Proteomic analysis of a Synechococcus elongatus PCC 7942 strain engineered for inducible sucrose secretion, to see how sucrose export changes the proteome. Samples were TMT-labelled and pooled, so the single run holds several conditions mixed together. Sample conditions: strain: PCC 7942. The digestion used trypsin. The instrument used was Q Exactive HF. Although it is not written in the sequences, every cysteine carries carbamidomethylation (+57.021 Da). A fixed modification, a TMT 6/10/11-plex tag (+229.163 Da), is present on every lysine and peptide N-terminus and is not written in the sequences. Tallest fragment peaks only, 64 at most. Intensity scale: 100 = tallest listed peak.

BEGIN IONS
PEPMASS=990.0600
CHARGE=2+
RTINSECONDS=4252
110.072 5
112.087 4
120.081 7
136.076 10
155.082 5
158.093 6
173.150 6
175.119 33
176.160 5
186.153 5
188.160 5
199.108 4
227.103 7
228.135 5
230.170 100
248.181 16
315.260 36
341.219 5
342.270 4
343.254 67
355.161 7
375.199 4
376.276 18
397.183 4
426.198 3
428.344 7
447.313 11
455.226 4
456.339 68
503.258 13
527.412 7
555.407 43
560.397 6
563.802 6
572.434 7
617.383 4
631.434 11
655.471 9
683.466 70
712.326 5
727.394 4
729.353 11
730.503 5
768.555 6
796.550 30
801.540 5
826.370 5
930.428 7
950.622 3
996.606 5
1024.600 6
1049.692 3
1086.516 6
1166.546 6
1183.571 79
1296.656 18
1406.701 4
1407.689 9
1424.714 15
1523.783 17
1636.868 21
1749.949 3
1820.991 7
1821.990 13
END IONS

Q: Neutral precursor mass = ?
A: Multiplying (m/z − 1.00728) by 2 gives a neutral mass of 1978.105 Da.

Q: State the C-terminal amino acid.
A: The residue is arginine (R).

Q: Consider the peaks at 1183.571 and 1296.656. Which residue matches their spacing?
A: It works out to 113.085, which fits leucine or isoleucine (L/I) (residue mass 113.084).

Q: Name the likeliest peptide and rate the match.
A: {"ILVQLPGVSNPEQAER": "firm"}

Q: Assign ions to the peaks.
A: 112.087 = imm. R-NH3, 155.082 = PG internal, 158.093 = y1-NH3, 175.119 = y1, 199.108 = PE-CO internal, 227.103 = PE internal, 228.135 = VQ internal, 230.170 = tag ion, 315.260 = a1, 341.219 = LVQ internal, 343.254 = b1, 355.161 = PEQ internal, 375.199 = y3, 426.198 = PEQA internal, 428.344 = a2, 455.226 = PGVSN internal, 456.339 = b2, 503.258 = y4, 527.412 = a3, 555.407 = b3, 655.471 = a4, 683.466 = b4, 712.326 = y6-NH3, 729.353 = y6, 768.555 = a5, 796.550 = b5, 826.370 = y7-NH3, 930.428 = y8, 950.622 = b7, 1049.692 = b8, 1086.516 = y10, 1166.546 = y11-NH3, 1183.571 = y11, 1296.656 = y12, 1406.701 = y13-H2O, 1407.689 = y13-NH3, 1424.714 = y13, 1523.783 = y14, 1636.868 = y15

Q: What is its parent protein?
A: Protein translocase subunit SecD (secD, Q31RZ5), residues 86 to 101 (other genes whose proteins hold it: 1).

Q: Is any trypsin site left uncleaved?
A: None were missed.

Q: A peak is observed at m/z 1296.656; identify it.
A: You are looking at y12 at m/z 1296.656, which corresponds to the last 12 residues (LPGVSNPEQAER), charge 1+.

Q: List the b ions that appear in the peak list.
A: b1, b2, b3, b4, b5, b7 and b8.